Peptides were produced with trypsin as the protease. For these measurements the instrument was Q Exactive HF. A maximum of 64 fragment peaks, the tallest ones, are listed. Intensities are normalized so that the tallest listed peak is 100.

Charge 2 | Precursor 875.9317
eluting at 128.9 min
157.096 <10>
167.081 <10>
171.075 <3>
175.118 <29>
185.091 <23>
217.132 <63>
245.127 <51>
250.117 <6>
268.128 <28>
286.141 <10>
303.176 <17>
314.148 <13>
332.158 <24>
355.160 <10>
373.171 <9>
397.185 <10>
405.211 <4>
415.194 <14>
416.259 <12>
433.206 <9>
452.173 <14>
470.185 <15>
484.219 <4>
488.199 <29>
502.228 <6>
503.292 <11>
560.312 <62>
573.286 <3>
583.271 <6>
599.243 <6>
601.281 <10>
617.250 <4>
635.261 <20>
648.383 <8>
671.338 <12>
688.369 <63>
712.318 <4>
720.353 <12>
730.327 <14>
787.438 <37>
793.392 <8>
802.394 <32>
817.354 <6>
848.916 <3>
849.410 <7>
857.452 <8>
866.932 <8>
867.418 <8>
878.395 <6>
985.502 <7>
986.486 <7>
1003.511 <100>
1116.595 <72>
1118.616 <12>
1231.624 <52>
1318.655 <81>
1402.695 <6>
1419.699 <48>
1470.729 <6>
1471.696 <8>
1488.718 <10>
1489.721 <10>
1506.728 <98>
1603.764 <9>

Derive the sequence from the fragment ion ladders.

The uncharged mass of the precursor at m/z 875.9317 (2+) is 1749.849 Da.

y-ion series, C-terminus onward, starting at 19.018 (water plus a proton):
y1 175.118: +156.100 = R
y2 303.176: +128.058 = Q
y3 416.259: +113.083 = L/I
y4 503.292: +87.033 = S
y5 560.312: +57.020 = G
y6 688.369: +128.057 = Q
y7 787.438: +99.069 = V
y9 1003.511: +216.073 = a gap consistent with D + T, or E + S
y10 1116.595: +113.084 = L/I
y11 1231.624: +115.029 = D
y12 1318.655: +87.031 = S
y13 1419.699: +101.044 = T
y14 1506.728: +87.029 = S
From the end of the y ladder to the whole peptide (MH+): 244.13 = a gap consistent with F + P, or L/I + M

b-ion series, N-terminus onward, starting at 1.007 (a proton):
b2 245.127: +244.120 = a gap consistent with F + P, or L/I + M
b3 332.158: +87.031 = S
b4 433.206: +101.048 = T
b6 635.261: +202.055 = a gap consistent with D + S

Together the steps give (244.120 Da)STSDL(216.073 Da)VQGSLQR, with each open stretch written as its mass. L is written for L/I.

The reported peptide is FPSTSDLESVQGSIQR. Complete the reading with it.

244.120 Da is FP, whose residues add up to 244.121.
216.073 Da is ES, whose residues add up to 216.075.
Peptide mass: 1749.853 Da (calculated).

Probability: 0.99
What each peak is:
- 157.096: internal-PS-CO
- 167.081: internal-PS-H2O
- 175.118: y1+
- 185.091: internal-PS
- 217.132: a2+
- 245.127: b2+
- 303.176: y2+
- 314.148: b3-H2O+
- 332.158: b3+
- 373.171: internal-PSTS
- 405.211: a4+
- 415.194: b4-H2O+
- 416.259: y3+
- 433.206: b4+
- 488.199: internal-PSTSD
- 502.228: b5-H2O+
- 503.292: y4+
- 560.312: y5+
- 601.281: internal-PSTSDL
- 617.250: b6-H2O+
- 635.261: b6+
- 671.338: y6-NH3+
- 688.369: y6+
- 787.438: y7+
- 793.392: y15-H2O++
- 802.394: y15++
- 857.452: y8-NH3+
- 866.932: p-H2O++
- 867.418: p-NH3++
- 985.502: y9-H2O+
- 986.486: y9-NH3+
- 1003.511: y9+
- 1116.595: y10+
- 1231.624: y11+
- 1318.655: y12+
- 1419.699: y13+
- 1488.718: y14-H2O+
- 1489.721: y14-H2O+ iso1
- 1506.728: y14+